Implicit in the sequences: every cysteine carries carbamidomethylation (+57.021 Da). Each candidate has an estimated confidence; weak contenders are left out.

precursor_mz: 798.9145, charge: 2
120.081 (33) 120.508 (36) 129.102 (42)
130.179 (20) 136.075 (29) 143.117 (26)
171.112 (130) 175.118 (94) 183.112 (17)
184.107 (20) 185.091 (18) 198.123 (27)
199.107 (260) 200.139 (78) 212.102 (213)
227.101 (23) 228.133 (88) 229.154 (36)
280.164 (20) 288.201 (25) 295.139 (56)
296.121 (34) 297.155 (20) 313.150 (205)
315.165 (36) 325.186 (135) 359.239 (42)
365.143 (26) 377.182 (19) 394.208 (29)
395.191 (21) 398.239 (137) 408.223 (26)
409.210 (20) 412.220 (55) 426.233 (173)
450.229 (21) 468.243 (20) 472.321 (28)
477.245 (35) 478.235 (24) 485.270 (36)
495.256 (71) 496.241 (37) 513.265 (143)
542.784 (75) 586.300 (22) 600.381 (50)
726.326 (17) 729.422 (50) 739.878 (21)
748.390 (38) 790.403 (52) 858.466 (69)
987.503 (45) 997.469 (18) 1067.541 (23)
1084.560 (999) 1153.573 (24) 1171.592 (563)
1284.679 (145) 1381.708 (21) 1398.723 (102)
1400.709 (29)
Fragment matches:
  171.11 a2
  175.12 y1
  184.11 int PN-CO
  185.09 int SP
  199.11 b2
  200.14 int NL-CO
  212.10 int PN
  227.10 int PE
  228.13 int NL
  288.20 y2
  295.14 b3-H2O
  296.12 b3-NH3
  297.16 int NLS-H2O
  313.15 b3
  315.17 int NLS
  325.19 int PNL
  359.24 y3
  398.24 a4
  408.22 b4-H2O
  409.21 b4-NH3
  412.22 int PNLS
  426.23 b4
  472.32 y4
  485.27 a5
  495.26 b5-H2O
  496.24 b5-NH3
  513.27 b5
  542.78 y9++
  586.30 y10++
  600.38 y5
  726.33 int PEEEQL
  729.42 y6
  739.88 y13-NH3++
  748.39 y13++
  790.40 p-NH3++
  858.47 y7
  987.50 y8
  1067.54 y9-NH3
  1084.56 y9
  1153.57 y10-H2O
  1171.59 y10
  1284.68 y11
  1398.72 y12
Candidate sequences:
1) TPNLSPEEEQLALR - 0.99
Mods: none
Precursor mass error: -0.7 ppm
Backbone bonds with an ion: 13 of 13
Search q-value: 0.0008
Observed mass: 1595.814 Da
Order not fixed by the main ion series: none

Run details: The proteins underwent trypsin digestion. Fragmentation was done with HCD.